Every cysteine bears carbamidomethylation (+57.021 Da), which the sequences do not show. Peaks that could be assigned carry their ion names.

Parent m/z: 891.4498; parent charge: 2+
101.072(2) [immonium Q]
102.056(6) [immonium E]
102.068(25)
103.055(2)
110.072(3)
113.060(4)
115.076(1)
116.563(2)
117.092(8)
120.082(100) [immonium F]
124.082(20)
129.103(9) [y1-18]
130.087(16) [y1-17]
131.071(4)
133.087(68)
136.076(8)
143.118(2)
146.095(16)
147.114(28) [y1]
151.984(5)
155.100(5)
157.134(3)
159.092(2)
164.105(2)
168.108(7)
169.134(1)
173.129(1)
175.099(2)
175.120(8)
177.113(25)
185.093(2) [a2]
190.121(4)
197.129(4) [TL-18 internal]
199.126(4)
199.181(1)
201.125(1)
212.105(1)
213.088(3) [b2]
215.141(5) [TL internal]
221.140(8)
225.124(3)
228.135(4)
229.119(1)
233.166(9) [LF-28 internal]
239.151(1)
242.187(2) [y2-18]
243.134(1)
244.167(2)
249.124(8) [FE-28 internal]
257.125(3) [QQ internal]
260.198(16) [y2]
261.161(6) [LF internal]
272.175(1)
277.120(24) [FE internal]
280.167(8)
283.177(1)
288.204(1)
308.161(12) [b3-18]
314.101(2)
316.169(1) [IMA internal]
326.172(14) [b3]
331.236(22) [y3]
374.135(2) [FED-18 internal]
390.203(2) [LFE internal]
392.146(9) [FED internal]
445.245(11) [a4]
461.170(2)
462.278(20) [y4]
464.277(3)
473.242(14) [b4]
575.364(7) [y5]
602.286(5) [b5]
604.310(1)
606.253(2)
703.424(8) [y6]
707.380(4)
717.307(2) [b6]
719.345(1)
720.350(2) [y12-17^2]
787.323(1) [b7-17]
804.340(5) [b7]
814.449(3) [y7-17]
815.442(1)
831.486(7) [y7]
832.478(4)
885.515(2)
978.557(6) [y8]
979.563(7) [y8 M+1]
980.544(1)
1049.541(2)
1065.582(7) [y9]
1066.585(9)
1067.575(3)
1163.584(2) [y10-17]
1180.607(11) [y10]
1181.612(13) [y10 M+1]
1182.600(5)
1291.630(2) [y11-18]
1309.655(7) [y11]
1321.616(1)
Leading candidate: (-17.03)-QTLFEDSFQQIMALK [0.99]
PTMs: cyclisation to pyroglutamate on the N-terminus
Molecular formula: C81H124N18O25S
Explained intensity: 59%
Protein: NEDD4-like E3 ubiquitin-protein ligase WWP1 (WWP1, Q9H0M0)
Species: Homo sapiens
Neutral mass: 1780.885 Da
Residues whose order the peaks leave open: Q1-T2

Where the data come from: The sample derives from Homo sapiens. Conditions of this sample: method: Q Exactive, LC-MS/MS. Digestion protease: trypsin. Acquired with HCD fragmentation.